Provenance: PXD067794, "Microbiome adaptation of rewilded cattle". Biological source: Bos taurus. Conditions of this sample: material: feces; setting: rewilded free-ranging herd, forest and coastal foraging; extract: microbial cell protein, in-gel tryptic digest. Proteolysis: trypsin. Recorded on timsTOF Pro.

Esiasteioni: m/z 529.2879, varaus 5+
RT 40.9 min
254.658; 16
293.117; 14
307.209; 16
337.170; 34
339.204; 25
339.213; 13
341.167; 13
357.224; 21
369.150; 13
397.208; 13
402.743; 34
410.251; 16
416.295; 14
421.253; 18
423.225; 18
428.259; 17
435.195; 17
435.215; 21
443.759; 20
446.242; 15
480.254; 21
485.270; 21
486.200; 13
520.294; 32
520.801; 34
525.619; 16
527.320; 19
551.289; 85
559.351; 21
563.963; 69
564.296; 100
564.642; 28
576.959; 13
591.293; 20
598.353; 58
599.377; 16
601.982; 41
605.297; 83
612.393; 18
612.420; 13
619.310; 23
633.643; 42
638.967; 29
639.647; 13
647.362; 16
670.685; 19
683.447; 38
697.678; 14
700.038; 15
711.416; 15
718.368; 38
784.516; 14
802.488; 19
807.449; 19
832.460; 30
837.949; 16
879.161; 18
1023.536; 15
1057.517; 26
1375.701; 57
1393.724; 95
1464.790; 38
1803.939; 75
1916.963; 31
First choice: IDKAVALQNPQAHVIENLHAAAYR
Confidence in the match: 90%
Modified residues: none; Molecular formula: C117H188N36O34; Calculated monoisotopic mass: 2641.4089 Da; Explained intensity: 40%; Protein: Cytochrome b-c1 complex subunit 2, mitochondrial (UQCRC2, P23004); Position in protein: 160-183; Protein's organism: Bos taurus; Order taken from the database: I1-A4, L7-Q8, P10-Q11, H13-H19, A21-R24
Identified fragments:
254.658; 16 = none
293.117; 14 = none
307.209; 16 = none
337.170; 34 = none
339.204; 25 = b3-H2O
339.213; 13 = none
341.167; 13 = none
357.224; 21 = none
369.150; 13 = none
397.208; 13 = none
402.743; 34 = none
410.251; 16 = none
416.295; 14 = none
421.253; 18 = internal AHVI
423.225; 18 = none
428.259; 17 = b4
435.195; 17 = none
435.215; 21 = none
443.759; 20 = none
446.242; 15 = none
480.254; 21 = y4
485.270; 21 = none
486.200; 13 = none
520.294; 32 = none
520.801; 34 = none
525.619; 16 = none
527.320; 19 = b5
551.289; 85 = y5
559.351; 21 = none
563.963; 69 = y15(3+)
564.296; 100 = y15(3+) M+1
564.642; 28 = none
576.959; 13 = none
591.293; 20 = none
598.353; 58 = b6
599.377; 16 = none
601.982; 41 = y16(3+)
605.297; 83 = none
612.393; 18 = none
612.420; 13 = none
619.310; 23 = none
633.643; 42 = none
638.967; 29 = none
639.647; 13 = none
647.362; 16 = none
670.685; 19 = none
683.447; 38 = none
697.678; 14 = none
700.038; 15 = none
711.416; 15 = none
718.368; 38 = none
784.516; 14 = none
802.488; 19 = none
807.449; 19 = none
832.460; 30 = none
837.949; 16 = none
879.161; 18 = none
1023.536; 15 = none
1057.517; 26 = none
1375.701; 57 = y12-H2O
1393.724; 95 = y12
1464.790; 38 = y13
1803.939; 75 = y16
1916.963; 31 = none